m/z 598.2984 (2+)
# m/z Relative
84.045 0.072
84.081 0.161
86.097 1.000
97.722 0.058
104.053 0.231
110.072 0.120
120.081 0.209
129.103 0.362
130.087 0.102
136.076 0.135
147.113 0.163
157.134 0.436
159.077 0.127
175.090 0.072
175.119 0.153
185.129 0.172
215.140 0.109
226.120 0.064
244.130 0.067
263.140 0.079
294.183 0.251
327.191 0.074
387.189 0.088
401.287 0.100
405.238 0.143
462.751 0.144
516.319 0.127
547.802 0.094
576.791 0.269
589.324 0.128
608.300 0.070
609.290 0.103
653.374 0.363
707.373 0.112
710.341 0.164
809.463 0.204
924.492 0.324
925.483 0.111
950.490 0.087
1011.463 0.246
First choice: ALSDVTGEEFK (0.99)
Mods: none | Theoretical neutral mass: 1194.5768 Da | Backbone bonds with an ion: 6 of 10 | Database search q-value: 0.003
Matched peaks:
147.113 → y1
294.183 → y2
609.290 → y5
710.341 → y6
1011.463 → y9
185.129 → b2
387.189 → b4
129.103 → y1-H2O
130.087 → y1-NH3
157.134 → a2
84.045 → imm E-H2O
84.081 → imm K-NH3
86.097 → imm L/I
120.081 → imm F
Likely interfering peptide: TGIDGVHDILR, 2+, precursor 598.33. Ions: b2 159.077, y1 175.119, y3 401.287, y4 516.319, y5 653.374, y7 809.463, y8 924.492

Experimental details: Biological source: Nematostella vectensis. Three female polyps per tube frozen in liquid nitrogen, lysed in 8 M urea/400 mM ammonium bicarbonate, centrifuged, BCA assay; 10 µg protein analysed by LC-MS/MS on Q Exactive Plus, label-free quantification, technical triplicates. The sample: material: whole polyps (3 females pooled); strain: North Carolina population; treatment: control (20 °C, normal conditions). The peptides come from proteins digested with trypsin. The experiment used HCD for fragmentation.